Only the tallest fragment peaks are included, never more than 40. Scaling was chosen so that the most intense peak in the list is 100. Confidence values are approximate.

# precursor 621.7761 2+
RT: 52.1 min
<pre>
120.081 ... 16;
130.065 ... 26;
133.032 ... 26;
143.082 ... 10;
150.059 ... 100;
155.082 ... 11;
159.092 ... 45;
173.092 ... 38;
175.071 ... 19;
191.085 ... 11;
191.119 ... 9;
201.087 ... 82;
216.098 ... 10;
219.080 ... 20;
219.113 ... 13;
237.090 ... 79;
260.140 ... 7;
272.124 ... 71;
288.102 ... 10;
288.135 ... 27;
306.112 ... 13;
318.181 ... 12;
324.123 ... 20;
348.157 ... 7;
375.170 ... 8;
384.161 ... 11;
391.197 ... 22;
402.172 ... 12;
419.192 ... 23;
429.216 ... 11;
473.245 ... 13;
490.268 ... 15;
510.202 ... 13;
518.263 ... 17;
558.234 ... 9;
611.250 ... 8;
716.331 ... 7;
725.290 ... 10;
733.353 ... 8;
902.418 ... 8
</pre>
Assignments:
150.06: y1 +M
237.09: y2 +S
324.12: y3 +S
510.20: y4 +W
611.25: y5 +T
725.29: y6 +N
201.09: b2 +AE
272.12: b3 +A
419.19: b4 +F
518.26: b5 +V
733.35: b7 +NT
219.08: y2-H2O
306.11: y3-H2O
716.33: b7-NH3
173.09: a2
391.20: a4
490.27: a5
175.07: internal SS
191.12: internal AF-CO
216.10: internal NT
219.11: internal AF
260.14: internal TW-CO
288.14: internal TW
318.18: internal AFV
348.16: internal EAF
375.17: internal TWS
120.08: imm(F)
159.09: imm(W)
Assignment: AEAFVNTWSSM (99%)
PTMs: none | Chemical formula: C55H79N13O18S | Theoretical neutral mass: 1241.5387 Da | Backbone bonds with an ion: 9 of 10 | Source protein: COMM domain-containing protein 10 (COMMD10, Q9Y6G5) | Taxon: Homo sapiens

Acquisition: The sample derives from Homo sapiens. Frag. method: HCD.